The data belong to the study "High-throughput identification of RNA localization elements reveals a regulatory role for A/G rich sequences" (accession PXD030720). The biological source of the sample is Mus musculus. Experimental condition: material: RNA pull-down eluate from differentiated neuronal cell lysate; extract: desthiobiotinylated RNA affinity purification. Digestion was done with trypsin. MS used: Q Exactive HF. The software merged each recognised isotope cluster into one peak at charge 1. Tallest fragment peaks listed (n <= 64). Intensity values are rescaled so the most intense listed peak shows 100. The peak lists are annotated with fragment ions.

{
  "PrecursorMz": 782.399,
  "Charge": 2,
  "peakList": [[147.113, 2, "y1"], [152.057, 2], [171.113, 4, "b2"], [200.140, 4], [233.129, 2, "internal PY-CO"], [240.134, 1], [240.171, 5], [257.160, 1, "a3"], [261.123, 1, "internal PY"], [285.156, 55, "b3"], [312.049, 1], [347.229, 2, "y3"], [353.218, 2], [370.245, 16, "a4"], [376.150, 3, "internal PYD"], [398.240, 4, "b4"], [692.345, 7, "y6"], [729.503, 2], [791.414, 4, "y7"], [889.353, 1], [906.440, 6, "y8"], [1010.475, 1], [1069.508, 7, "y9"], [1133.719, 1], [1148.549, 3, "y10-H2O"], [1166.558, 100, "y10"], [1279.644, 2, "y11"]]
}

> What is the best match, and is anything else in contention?
LGNLPYDVTEDSIK
Est. probability: 0.99

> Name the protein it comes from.
Eukaryotic translation initiation factor 4B (Eif4b, Q8BGD9), residues 100 to 113.

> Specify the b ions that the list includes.
b2, b3 and b4.

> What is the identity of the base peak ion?
mz=1166.558; ion=y10; description=the last 10 residues (PYDVTEDSIK), charge 1+